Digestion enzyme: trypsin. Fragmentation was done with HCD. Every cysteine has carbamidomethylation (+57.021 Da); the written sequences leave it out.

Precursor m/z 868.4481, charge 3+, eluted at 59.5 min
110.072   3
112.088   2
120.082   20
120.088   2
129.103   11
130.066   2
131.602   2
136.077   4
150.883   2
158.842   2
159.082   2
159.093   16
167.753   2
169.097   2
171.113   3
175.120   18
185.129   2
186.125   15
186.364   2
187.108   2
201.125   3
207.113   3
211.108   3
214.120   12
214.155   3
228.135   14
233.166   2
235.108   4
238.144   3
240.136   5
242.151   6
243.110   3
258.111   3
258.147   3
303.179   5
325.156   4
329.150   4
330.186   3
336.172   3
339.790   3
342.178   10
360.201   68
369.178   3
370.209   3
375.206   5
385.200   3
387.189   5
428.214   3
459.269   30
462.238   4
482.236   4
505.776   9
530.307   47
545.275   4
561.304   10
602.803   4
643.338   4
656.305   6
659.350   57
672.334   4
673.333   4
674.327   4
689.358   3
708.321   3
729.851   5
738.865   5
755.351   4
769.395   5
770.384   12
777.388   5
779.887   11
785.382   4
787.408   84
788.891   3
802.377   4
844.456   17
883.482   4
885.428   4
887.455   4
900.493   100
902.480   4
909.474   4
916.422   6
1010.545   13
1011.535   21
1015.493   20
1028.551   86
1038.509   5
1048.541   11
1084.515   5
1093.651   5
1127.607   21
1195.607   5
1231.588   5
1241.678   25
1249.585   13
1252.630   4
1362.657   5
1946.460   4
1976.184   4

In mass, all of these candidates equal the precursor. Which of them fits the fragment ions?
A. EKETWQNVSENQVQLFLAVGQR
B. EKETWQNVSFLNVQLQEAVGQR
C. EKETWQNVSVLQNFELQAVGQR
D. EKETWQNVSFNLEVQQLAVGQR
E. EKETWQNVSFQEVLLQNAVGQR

Select B (EKETWQNVSFLNVQLQEAVGQR).

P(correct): 99%
Ion assignments: {"112.088": "immonium R-NH3", "120.082": "immonium F", "159.093": "immonium W", "169.097": "VS-H2O internal", "171.113": "AV internal", "175.120": "y1", "186.125": "NV-CO internal", "187.108": "VS internal", "207.113": "SF-CO internal", "214.120": "NV internal", "214.155": "QL-CO internal", "228.135": "LN internal", "235.108": "SF internal", "240.136": "b2-H2O", "242.151": "QL internal", "243.110": "QN internal", "258.111": "QE internal", "258.147": "b2", "303.179": "y2", "329.150": "b5-NH3²⁺", "342.178": "QNV internal", "360.201": "y3", "369.178": "b3-H2O", "370.209": "QLQ internal", "375.206": "FLN internal", "385.200": "y7-H2O²⁺", "387.189": "b3", "428.214": "QEAV internal", "459.269": "y4", "462.238": "SFLN internal", "505.776": "y9-H2O²⁺", "530.307": "y5", "545.275": "KETW internal", "656.305": "b5-H2O", "659.350": "y6", "673.333": "b11-NH3²⁺", "674.327": "b5", "729.851": "b12-H2O²⁺", "738.865": "b12²⁺", "769.395": "y7-H2O", "770.384": "y7-NH3", "779.887": "b13-NH3²⁺", "787.408": "y7", "802.377": "b6", "844.456": "y15²⁺", "900.493": "y8", "916.422": "b7", "1010.545": "y9-H2O", "1011.535": "y9-NH3", "1015.493": "b8", "1028.551": "y9", "1084.515": "b9-H2O", "1127.607": "y10", "1231.588": "b10-H2O", "1241.678": "y11", "1249.585": "b10", "1362.657": "b11"}